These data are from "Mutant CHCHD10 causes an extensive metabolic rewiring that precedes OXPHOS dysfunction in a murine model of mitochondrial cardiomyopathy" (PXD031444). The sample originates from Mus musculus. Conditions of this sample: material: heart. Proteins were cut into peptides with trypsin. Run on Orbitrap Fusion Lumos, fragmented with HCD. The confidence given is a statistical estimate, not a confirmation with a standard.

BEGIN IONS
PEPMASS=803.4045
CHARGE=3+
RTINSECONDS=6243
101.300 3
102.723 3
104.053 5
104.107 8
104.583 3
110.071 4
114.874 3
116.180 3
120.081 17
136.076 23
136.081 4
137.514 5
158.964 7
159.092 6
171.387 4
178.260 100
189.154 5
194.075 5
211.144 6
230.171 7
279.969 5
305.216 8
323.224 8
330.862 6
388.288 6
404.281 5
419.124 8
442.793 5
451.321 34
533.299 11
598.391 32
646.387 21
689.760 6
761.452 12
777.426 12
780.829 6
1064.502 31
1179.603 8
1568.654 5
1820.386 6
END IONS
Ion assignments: 451.321: y1; 598.391: y2; 761.452: y3; 533.299: b2; 646.387: b3; 777.426: b4; 1064.502: b7; 419.124: internal-MGDD; 104.053: imm. M; 120.081: imm. F; 136.076: imm. Y; 305.216: tag ion
Peptide: [TMTpro]-NNLMGDDIFC[Carbamidomethyl]YYFK[TMTpro] (near certain, 99%)
Modified residues: a TMTpro tag on the N-terminus, carbamidomethylation on C10 and a TMTpro tag on K14; Precursor mass error: +3.3 ppm; Protein's organism: Mus musculus